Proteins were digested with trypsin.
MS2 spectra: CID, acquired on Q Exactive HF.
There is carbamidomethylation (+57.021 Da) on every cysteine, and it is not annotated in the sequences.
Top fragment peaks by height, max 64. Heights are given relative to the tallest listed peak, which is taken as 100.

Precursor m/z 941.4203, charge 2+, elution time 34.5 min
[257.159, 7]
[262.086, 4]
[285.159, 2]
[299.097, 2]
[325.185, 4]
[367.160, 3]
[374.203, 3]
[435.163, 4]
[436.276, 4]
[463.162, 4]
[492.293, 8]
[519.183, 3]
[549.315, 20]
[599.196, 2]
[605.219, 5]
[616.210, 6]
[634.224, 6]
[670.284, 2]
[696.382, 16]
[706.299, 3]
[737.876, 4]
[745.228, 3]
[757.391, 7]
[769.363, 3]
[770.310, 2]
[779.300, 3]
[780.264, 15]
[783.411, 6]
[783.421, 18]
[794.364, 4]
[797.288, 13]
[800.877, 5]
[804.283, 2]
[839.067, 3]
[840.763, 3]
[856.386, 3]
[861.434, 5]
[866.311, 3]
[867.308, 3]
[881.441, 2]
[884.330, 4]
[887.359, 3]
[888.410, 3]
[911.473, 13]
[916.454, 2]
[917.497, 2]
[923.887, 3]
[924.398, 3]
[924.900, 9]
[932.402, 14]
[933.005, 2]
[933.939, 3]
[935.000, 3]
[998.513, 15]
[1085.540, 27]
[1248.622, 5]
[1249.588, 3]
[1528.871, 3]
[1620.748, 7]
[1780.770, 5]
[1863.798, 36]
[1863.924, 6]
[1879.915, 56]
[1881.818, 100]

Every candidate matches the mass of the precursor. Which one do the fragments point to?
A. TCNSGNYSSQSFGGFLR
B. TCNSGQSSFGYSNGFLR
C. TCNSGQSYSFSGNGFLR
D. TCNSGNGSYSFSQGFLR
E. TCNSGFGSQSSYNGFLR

Answer: A
Matched b and y ions: 14 for A, 5 for B, 5 for C, 7 for D and 5 for E.

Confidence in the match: firm
Marked peaks: [(262.09, "b2"), (435.16, "a4"), (463.16, "b4"), (492.29, "y4"), (549.32, "y5"), (616.21, "b6-18"), (634.22, "b6"), (696.38, "y6"), (780.26, "b7-17"), (783.41, "y7"), (797.29, "b7"), (866.31, "b8-18"), (867.31, "b8-18+i"), (884.33, "b8"), (911.47, "y8"), (932.40, "parent-18^2"), (998.51, "y9"), (1085.54, "y10"), (1620.75, "y15"), (1780.77, "y16"), (1881.82, "parent")]